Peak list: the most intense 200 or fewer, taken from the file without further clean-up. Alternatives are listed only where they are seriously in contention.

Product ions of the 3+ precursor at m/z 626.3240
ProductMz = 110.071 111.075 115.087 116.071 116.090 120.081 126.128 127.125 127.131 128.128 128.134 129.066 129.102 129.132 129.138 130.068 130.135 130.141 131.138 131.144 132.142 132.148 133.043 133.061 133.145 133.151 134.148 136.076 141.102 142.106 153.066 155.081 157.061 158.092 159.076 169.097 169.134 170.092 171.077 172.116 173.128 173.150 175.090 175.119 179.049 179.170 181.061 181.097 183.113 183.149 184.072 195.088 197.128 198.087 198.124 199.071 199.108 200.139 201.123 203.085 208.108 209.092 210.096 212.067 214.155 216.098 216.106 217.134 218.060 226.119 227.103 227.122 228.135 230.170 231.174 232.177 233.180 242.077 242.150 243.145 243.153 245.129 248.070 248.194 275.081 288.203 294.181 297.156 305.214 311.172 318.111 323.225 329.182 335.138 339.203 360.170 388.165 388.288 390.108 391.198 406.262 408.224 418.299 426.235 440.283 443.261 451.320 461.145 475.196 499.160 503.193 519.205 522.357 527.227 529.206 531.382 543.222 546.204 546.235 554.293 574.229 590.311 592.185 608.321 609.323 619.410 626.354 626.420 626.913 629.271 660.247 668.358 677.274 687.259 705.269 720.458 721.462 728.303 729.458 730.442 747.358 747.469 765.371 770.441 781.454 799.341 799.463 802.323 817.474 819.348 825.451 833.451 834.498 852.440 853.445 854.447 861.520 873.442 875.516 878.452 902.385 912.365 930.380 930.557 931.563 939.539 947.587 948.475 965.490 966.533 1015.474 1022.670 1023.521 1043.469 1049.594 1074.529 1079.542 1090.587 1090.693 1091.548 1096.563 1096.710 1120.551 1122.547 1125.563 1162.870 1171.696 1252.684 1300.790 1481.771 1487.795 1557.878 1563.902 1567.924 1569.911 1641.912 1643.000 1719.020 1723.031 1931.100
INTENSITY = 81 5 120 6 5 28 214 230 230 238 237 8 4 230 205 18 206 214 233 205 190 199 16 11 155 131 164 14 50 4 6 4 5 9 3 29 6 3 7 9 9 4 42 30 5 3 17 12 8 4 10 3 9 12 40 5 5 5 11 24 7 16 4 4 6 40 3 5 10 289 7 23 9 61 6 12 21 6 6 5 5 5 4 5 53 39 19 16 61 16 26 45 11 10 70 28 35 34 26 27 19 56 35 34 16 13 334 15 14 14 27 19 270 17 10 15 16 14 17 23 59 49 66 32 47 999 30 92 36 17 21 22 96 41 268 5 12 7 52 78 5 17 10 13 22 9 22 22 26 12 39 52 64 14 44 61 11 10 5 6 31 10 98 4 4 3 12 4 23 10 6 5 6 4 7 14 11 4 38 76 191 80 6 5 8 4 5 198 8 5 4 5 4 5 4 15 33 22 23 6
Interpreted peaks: 451.320 (y1 +K[+304.2071]), 522.357 (y2 +A), 619.410 (y3 +P), 747.469 (y4 +Q), 834.498 (y5 +S), 947.587 (y6 +I), 203.085 (b2 +MA), 318.111 (b3 +D), 592.185 (b6 +C[+57.0215]GG), 705.269 (b7 +L), 802.323 (b8 +P), 930.380 (b9 +Q), 1043.469 (b10 +I), 729.458 (y4-H2O), 730.442 (y4-NH3), 817.474 (y5-NH3), 930.557 (y6-NH3), 687.259 (b7-H2O), 912.365 (b9-H2O), 175.090 (a2), 677.274 (a7), 902.385 (a9), 1015.474 (a10), 141.102 (int(PA-CO)), 169.097 (int(PA)), 173.128 (int(IS-CO)), 183.113 (int(IS-H2O)), 198.087 (int(SQ-H2O)), 198.124 (int(PQ-CO)), 201.123 (int(IS)), 214.155 (int(QI-CO)), 216.098 (int(SQ)), 218.060 (int(C[+57.0215]G)), 226.119 (int(PQ)), 228.135 (int(GGL)), 242.150 (int(QI)), 275.081 (int(C[+57.0215]GG)), 297.156 (int(QPA)), 311.172 (int(QIS-H2O)), 329.182 (int(QIS)), 339.203 (int(LPQ)), 388.165 (int(C[+57.0215]GGL)), 390.108 (int(DC[+57.0215]GG)), 426.235 (int(PQIS)), 554.293 (int(PQISQ)), 133.043 (imm(C(cam))), 305.214 (whole tag), 126.128 (reporter), 127.125 (reporter), 127.131 (reporter), 128.128 (reporter), 128.134 (reporter), 129.132 (reporter), 129.138 (reporter), 130.135 (reporter), 130.141 (reporter), 131.138 (reporter), 131.144 (reporter), 132.142 (reporter), 132.148 (reporter), 133.145 (reporter), 133.151 (reporter), 134.148 (reporter), 142.106 (int(PA-CO) M+1), 227.122 (int(PQ) M+1), 931.563 (y6-NH3 M+1)
ID: MADC[+57.0215]GGLPQISQPAK[+304.2071] (0.99)
PTMs: carbamidomethylation on C4 and a TMTpro tag on K15; Chemical formula: C73[13C]7H134N20[15N]2O25S2; Theoretical neutral mass: 1875.9507 Da; Precursor error: -0.3 ppm; Matched intensity: 71%; Stretches of unproven order: M1-A2, C4-G6

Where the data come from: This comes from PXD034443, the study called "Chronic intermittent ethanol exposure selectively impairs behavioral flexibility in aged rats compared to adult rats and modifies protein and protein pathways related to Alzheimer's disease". Organism of origin: Rattus norvegicus. Sample details: material: hippocampus; time: young adult (8 weeks old at start); tmt mix: ethanol gavage and water gavage rats; fraction: 19. Enzyme used for proteolysis: trypsin. Analysis was carried out on Q Exactive HF.